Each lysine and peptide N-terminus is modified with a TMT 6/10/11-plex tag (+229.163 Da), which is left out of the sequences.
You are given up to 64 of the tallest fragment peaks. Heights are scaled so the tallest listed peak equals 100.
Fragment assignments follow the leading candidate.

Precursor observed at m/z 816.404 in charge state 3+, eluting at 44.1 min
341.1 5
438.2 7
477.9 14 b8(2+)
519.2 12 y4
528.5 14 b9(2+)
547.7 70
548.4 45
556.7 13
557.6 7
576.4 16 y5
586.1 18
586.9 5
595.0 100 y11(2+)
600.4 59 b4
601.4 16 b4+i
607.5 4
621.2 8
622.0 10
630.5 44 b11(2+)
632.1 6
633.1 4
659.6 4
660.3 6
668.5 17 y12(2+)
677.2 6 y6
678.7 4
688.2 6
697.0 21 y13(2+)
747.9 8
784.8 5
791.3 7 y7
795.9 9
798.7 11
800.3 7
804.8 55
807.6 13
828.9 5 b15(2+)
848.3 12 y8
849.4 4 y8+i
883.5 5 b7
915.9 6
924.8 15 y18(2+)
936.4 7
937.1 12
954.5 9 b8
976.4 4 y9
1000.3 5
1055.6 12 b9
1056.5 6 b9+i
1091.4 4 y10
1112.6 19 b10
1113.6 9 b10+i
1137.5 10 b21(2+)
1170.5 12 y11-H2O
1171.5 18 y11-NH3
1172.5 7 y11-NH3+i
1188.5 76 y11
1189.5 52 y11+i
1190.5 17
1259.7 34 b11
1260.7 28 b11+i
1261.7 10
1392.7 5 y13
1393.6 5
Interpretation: GSLIPEGATGFPDQGNTGENTR [0.99]
Modifications: only the fixed ones; Molecular formula: C100[13C]4H164N29[15N]O38; Bond coverage: 14 of 21; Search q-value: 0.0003; From protein: Dedicator of cytokinesis protein 11 (DOCK11, Q5JSL3); Residues: 1239-1260; Taxon: Homo sapiens; Order taken from the database: G1-I4, P5-G7, E19-T21

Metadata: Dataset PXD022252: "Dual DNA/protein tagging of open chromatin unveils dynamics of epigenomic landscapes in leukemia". The sample is from Homo sapiens. Biotin-labelled nuclear lysates enriched on streptavidin beads, on-bead LysC/trypsin digestion, TMT labelling, pooling, basic reversed-phase fractionation into 24 fractions; nanoLC on Accucore C18, Orbitrap Fusion with SPS-MS3 TMT quantification. Recorded for this sample: material: nuclear lysate; extract: streptavidin enrichment of biotin-tagged chromatin proteins. Digestion of the proteins employed trypsin. The mass spectrometer used was LTQ Orbitrap, with CID as the fragmentation method. Expect fragment mass errors of up to 0.5 m/z.